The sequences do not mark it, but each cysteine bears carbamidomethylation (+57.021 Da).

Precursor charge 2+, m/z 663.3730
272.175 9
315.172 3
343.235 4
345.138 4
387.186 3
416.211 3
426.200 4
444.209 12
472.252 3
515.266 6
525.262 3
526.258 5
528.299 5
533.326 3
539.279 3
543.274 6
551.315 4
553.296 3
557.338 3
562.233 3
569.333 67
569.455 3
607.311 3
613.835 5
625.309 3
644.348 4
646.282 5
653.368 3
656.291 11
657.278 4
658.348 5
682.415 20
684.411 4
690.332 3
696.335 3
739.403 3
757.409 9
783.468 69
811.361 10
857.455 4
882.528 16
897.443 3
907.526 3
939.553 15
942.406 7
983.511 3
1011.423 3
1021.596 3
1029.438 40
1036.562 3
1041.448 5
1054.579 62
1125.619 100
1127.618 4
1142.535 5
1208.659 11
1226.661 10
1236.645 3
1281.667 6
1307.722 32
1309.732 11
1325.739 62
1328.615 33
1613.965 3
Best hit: VTADGVTIPEPVK [confident]
Molecular formula: C59H100N14O20 | Monoisotopic mass: 1324.7238 Da | Intensity explained: 65% | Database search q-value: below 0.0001 | Protein match: Proteasome subunit beta (AM587_10010161, W2MSG2) | Location: 198-210 | Organism: Phytophthora nicotianae | Precursor neutral mass: 1324.731 Da
Peak assignments:
- 343.235: y3
- 345.138: int. TADG
- 387.186: b4
- 416.211: a5
- 426.200: b5-18
- 444.209: b5
- 525.262: b6-18
- 543.274: b6
- 551.315: y5-18
- 569.333: y5
- 613.835: y12(2+)
- 682.415: y6
- 739.403: b8-18
- 757.409: b8
- 783.468: y7
- 882.528: y8
- 939.553: y9
- 983.511: b10
- 1036.562: y10-18
- 1054.579: y10
- 1125.619: y11
- 1208.659: y12-18
- 1226.661: y12
- 1325.739: precursor

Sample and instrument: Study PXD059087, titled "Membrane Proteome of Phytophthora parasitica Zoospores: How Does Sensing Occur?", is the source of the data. Taxonomy: Phytophthora nicotianae. Recorded for this sample: material: zoospore flagella membrane fraction; time: zoospore stage; medium: V8 liquid medium, then 2% water agar for 7 days, zoospores released in water; extract: membrane-enriched (Mem-PER), SDS-PAGE gel band in-gel tryptic digest. Protein cleavage by trypsin. The instrument in this experiment was timsTOF Pro.